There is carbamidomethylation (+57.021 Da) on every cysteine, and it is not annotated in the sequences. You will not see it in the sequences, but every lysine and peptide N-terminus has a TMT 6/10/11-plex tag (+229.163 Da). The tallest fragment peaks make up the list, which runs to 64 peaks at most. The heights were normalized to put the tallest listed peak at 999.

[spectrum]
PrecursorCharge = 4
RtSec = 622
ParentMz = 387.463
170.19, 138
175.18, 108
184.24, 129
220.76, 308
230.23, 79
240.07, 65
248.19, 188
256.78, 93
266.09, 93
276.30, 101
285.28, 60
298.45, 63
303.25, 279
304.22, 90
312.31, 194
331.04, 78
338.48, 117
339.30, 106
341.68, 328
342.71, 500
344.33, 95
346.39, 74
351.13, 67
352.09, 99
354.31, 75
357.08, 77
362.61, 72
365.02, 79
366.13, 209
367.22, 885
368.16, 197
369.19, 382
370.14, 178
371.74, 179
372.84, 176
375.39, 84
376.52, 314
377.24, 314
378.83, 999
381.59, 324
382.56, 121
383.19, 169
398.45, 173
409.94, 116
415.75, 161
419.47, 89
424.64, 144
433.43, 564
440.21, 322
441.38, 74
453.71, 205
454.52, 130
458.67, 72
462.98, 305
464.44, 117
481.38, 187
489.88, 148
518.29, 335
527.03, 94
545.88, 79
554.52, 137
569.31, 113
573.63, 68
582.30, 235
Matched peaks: {"175.18": "y1 +R", "303.25": "y2 +Q", "440.21": "y3 +H", "220.76": "y3^2", "569.31": "y4 +E", "341.68": "y5^2 +L", "398.45": "y6^2 +L", "462.98": "y7^2 +E", "527.03": "y8^2 +Q", "367.22": "b1 +H", "184.24": "b1^2", "248.19": "b2^2 +Q", "312.31": "b3^2 +Q", "433.43": "b5^2 +EL", "489.88": "b6^2 +L", "554.52": "b7^2 +E", "383.19": "precursor-18^4", "368.16": "b1+i", "441.38": "y3+i"}
Match: HQQELLEHQR (prob. 0.99)
Elemental formula: C63[13C]4H108N21[15N]O20
Theoretical neutral mass: 1545.8215 Da
Protein match: Histone deacetylase 4 (HDAC4, P56524)
Residues: 123-132
Taxon: Homo sapiens

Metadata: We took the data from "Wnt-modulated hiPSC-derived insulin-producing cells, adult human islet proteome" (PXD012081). organism=Homo sapiens. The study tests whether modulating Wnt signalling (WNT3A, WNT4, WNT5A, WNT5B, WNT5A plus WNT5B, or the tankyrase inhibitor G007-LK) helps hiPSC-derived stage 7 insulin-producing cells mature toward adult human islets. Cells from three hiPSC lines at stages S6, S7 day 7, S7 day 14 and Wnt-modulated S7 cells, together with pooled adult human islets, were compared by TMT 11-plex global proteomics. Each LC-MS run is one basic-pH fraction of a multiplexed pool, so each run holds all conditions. Sample conditions: run type: fraction series; material: hiPSC-derived pancreatic endocrine cells and adult pancreatic islets (mixed in TMT pool); extract: basic pH reversed-phase peptide fraction. Digestion: trypsin. Fragmentation by CID; spectra measured on Orbitrap Fusion. Fragments were measured at unit resolution, so match them within 0.5 m/z.